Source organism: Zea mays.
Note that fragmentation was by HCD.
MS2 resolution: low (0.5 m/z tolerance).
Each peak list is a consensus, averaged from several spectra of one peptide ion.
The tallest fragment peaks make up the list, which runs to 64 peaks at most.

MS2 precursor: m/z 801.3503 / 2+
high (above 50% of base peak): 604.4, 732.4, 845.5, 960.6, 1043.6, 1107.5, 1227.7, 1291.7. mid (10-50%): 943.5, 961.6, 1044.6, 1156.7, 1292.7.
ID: YM(ox)ALM(ox)DLQEGNER - 99%
Explained intensity: 66%
Order taken from the database: Y1-M2, A3-L4, E9-R13
Fragment annotation:
| m/z | ion |
|---|---|
| 604.4 | y5 |
| 732.4 | y6 |
| 845.5 | y7 |
| 943.5 | y8-NH3 |
| 960.6 | y8 |
| 961.6 | y8 isotope |
| 1107.5 | y9 |
| 1291.7 | y11 |
| 1292.7 | y11 isotope |